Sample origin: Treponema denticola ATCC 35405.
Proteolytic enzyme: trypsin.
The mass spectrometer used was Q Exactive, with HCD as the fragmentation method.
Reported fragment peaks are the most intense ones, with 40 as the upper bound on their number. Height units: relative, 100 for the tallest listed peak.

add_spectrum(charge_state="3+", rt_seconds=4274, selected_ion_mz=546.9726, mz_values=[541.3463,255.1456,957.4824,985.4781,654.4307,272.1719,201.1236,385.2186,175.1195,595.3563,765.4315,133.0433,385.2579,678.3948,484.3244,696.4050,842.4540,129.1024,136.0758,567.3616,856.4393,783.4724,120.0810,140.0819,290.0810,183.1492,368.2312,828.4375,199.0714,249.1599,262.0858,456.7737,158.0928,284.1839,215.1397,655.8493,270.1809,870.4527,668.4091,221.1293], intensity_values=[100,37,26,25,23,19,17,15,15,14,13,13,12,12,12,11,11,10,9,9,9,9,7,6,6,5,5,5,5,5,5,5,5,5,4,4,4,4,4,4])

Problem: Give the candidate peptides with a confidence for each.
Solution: DIRPITC[+57.0215]EIGVLPR
Confidence: confident
Alternatives: nothing close

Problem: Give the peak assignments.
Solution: y1 (175.1195), y2 (272.1719), y3 (385.2579), y4 (484.3244), y5 (541.3463), y6 (654.4307), y7 (783.4724), b3 (385.2186), b5 (595.3563), b6 (696.4050), b7 (856.4393), b8 (985.4781), y1-NH3 (158.0928), y2-NH3 (255.1456), y3-NH3 (368.2312), b6-H2O (678.3948), a2 (201.1236), a5 (567.3616), a6 (668.4091), a7 (828.4375), a8 (957.4824), internal IT (215.1397), internal TC[+57.0215] (262.0858), internal IGV (270.1809), internal C[+57.0215]E (290.0810), imm(C(cam)) (133.0433)

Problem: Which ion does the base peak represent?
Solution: The peak at m/z 541.3463 comes from y5, that is, the last 5 residues (GVLPR), charge 1+.

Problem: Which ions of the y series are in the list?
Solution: y1, y2, y3, y4, y5, y6 and y7.

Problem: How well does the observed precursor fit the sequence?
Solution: From the calculated m/z, 546.9714, an error of +2.2 ppm follows.